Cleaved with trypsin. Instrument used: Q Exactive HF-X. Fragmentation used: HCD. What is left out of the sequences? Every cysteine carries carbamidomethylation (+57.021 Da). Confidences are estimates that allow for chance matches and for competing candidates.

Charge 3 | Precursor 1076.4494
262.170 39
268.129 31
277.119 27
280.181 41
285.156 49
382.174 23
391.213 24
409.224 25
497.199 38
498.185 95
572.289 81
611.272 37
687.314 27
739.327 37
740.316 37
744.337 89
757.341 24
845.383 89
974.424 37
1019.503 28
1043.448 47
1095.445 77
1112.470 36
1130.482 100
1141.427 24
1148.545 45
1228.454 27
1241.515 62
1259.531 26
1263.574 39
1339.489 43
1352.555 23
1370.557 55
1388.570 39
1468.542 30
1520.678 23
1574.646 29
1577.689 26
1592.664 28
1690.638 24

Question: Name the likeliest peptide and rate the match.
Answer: QGVDDIEK[Label:2H(4)]FEDEGAGFEESS[Phospho]ETGDYEEK[Label:2H(4)]
ID confidence: 95%
Next best: none in contention

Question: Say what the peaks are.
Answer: 280.18 -> y2 | 409.22 -> y3 | 572.29 -> y4 | 687.31 -> y5 | 744.34 -> y6 | 845.38 -> y7 | 974.42 -> y8 | 1141.43 -> y9 | 1228.45 -> y10 | 1690.64 -> y14 | 285.16 -> b3 | 757.34 -> b7 | 262.17 -> y2-H2O | 391.21 -> y3-H2O | 1043.45 -> y9-H3PO4 | 1130.48 -> y10-H3PO4 | 1259.53 -> y11-H3PO4 | 1339.49 -> y11-H2O | 1388.57 -> y12-H3PO4 | 1468.54 -> y12-H2O | 1592.66 -> y14-H3PO4 | 268.13 -> b3-NH3 | 382.17 -> b4-H2O | 497.20 -> b5-H2O | 498.19 -> b5-NH3 | 611.27 -> b6-NH3 | 739.33 -> b7-H2O | 740.32 -> b7-NH3 | 1019.50 -> b9-NH3 | 1148.55 -> b10-NH3 | 1263.57 -> b11-NH3 | 1520.68 -> b14-NH3 | 1577.69 -> b15-NH3 | 277.12 -> int. FE

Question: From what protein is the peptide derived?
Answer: Microtubule-associated protein 1B (MAP1B, P46821), residues 918 to 945.

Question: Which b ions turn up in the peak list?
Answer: b3 and b7.